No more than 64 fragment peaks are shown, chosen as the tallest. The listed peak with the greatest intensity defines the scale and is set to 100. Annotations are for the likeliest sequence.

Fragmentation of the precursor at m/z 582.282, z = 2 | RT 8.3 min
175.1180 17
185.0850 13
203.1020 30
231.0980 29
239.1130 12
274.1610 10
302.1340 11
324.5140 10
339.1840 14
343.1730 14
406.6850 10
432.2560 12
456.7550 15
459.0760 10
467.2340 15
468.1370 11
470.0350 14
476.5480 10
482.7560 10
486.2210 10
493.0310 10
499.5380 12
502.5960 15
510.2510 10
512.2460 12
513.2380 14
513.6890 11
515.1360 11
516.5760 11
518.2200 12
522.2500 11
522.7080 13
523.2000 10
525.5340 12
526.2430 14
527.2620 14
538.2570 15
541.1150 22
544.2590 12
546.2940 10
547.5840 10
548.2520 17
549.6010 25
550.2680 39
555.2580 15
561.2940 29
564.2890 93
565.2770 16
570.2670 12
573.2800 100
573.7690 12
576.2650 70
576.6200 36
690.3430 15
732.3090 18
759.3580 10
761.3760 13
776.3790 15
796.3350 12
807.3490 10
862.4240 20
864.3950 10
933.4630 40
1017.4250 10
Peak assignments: prec-H2O++ = 573.2800, y8 = 933.4630, a2 = 203.1020, y4 = 561.2940, b2 = 231.0980, y7 = 862.4240, b7 = 732.3090, y1 = 175.1180, y8++ = 467.2340, y5 = 690.3430, y6 = 761.3760, prec-NH3++ = 573.7690, y3 = 432.2560, b3 = 302.1340, b9-H2O++ = 486.2210
Putative peptide: TEATAEEEKR
Posterior probability: 99%
Mods: none
Formula: C46H78N14O21
Calculated monoisotopic mass: 1162.5466 Da
Share of listed intensity explained: 32%
Cleavages seen: 7 of 9
Source protein: RNA recognition motif-containing protein (TGME49_290660, S8F3H0)
Species: Toxoplasma gondii
Order not fixed by the main ion series: T1-E2, E8-K9

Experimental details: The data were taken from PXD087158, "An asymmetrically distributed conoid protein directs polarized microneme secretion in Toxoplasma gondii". The analysed material came from Toxoplasma gondii ME49. Proximity-labelling proteomics in Toxoplasma gondii to map protein neighbourhoods of the inner conoid. CF5-TurboID samples were compared with cytosolic TurboID controls, and N- and C-terminal ICAT TurboID fusions were compared with matching controls, with two to three biological replicates each. Sample conditions: extract: streptavidin enrichment of biotinylated proteins, in-gel tryptic digest. The peptides come from proteins digested with trypsin.